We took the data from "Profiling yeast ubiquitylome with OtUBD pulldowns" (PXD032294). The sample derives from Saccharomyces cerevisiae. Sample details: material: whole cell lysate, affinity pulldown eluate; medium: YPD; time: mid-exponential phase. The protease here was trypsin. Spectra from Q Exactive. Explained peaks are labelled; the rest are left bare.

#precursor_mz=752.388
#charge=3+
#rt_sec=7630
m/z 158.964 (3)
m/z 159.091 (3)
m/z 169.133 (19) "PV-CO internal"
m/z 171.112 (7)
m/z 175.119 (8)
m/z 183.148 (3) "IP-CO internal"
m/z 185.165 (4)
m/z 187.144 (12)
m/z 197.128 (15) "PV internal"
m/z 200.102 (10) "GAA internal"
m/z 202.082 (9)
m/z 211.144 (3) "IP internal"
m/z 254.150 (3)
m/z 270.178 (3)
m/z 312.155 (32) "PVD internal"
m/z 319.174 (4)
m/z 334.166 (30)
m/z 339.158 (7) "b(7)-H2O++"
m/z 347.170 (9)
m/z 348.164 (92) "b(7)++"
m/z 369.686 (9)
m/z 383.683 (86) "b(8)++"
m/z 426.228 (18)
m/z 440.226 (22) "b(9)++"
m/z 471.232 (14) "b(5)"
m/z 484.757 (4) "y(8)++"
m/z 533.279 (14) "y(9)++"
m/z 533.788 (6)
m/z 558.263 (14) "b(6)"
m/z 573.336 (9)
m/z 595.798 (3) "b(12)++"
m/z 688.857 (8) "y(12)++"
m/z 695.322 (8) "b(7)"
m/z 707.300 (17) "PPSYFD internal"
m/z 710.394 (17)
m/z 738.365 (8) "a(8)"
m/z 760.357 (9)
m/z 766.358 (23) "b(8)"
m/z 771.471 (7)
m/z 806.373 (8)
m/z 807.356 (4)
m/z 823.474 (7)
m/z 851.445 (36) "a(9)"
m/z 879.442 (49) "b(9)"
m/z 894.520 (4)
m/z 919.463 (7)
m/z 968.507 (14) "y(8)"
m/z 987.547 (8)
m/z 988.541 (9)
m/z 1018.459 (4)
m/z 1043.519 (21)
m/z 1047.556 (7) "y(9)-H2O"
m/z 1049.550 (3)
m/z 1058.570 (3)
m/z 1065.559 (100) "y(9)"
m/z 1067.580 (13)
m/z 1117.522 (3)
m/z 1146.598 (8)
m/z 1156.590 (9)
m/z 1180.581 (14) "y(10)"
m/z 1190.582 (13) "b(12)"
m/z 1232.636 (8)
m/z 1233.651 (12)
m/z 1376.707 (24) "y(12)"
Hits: {"RGAADSHAIPVDPPSYFDVLK": 0.90}
Molecular formula: C102H155N27O31; Theoretical neutral mass: 2254.1382 Da; Matched intensity: 69%; Cleavages seen: 8 of 20; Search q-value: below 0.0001; Protein: Arrestin-related trafficking adapter 6 (ALY1, P36117); Protein positions: 671-691; Observed mass: 2254.142 Da